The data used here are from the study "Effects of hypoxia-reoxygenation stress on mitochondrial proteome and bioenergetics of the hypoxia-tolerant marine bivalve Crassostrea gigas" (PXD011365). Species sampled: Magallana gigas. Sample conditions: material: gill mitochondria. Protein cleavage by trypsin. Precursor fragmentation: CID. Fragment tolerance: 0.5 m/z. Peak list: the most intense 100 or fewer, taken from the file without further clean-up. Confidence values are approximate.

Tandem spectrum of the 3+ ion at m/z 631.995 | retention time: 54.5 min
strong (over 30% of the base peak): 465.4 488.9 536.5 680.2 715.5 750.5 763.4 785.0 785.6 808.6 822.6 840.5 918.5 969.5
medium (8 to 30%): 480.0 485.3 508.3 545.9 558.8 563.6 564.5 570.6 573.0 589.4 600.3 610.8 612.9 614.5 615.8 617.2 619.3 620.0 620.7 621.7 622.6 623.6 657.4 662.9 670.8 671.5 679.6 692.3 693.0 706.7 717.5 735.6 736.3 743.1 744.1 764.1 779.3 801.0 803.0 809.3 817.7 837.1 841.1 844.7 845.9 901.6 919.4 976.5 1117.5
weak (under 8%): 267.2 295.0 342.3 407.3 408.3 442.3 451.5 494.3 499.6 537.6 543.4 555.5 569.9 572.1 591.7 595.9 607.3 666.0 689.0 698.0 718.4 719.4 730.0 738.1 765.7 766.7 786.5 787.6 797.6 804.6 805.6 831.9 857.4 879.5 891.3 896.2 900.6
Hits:
1. LTNKIFSNPEDVAGFGGK (secure, 99%)
Mods: none
Molecular formula: C85H132N22O27
Matched intensity: 40%
Fragment ions: 408.3 [y4+] | 465.4 [y5+] | 488.9 [y10++] | 508.3 [b9++] | 536.5 [y6+] | 537.6 [y6+ M+1] | 545.9 [y11++] | 570.6 [b5+] | 573.0 [b10++] | 589.4 [y12++] | 662.9 [y13++] | 680.2 [b12++] | 706.7 [b13-H2O++] | 715.5 [b13++] | 717.5 [b6+] | 718.4 [b6+ M+1] | 750.5 [y8+] | 787.6 [b7-NH3+] | 804.6 [b7+] | 808.6 [b15-H2O++] | 817.7 [b15++] | 840.5 [y16++] | 879.5 [y9+] | 891.3 [y17++] | 900.6 [b8-H2O+] | 901.6 [b8-NH3+] | 918.5 [b8+] | 919.4 [b8+ M+1] | 976.5 [y10+]